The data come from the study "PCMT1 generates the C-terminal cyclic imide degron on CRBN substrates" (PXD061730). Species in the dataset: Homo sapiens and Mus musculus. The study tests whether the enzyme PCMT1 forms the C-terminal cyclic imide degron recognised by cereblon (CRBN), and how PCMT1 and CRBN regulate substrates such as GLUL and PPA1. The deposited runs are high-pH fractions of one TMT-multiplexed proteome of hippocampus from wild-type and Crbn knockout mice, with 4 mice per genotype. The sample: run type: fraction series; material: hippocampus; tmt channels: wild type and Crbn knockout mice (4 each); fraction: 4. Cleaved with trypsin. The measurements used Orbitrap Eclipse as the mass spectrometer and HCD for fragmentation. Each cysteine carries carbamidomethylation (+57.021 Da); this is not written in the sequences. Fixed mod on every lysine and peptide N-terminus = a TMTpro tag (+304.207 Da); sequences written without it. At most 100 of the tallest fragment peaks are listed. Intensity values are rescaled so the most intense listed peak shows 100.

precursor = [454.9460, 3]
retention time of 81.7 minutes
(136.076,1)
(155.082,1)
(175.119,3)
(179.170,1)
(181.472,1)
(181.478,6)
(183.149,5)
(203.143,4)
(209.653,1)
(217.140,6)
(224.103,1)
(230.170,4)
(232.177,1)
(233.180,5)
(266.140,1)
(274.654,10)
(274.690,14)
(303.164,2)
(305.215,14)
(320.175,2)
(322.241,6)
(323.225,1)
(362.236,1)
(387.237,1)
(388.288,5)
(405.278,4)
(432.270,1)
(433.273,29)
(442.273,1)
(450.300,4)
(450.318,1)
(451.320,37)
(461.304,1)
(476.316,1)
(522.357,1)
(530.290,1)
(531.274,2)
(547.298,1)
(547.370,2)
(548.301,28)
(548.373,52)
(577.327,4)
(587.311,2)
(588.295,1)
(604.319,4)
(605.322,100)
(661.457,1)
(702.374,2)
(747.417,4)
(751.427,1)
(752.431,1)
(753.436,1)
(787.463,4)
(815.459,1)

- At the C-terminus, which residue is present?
  Lysine, i.e. K.

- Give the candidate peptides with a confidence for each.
  QDGPLPK (0.99)

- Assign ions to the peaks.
  y1 451.320, y2 548.373, y2(2+) 274.690, y3 661.457, b1 433.273, b2 548.301, b3 605.322, b4 702.374, b5 815.459, b2-H2O 530.290, b2-NH3 531.274, b3-H2O 587.311, b3-NH3 588.295, a1 405.278, a3 577.327, a5 787.463, int GP 155.082, cleaved tag 305.215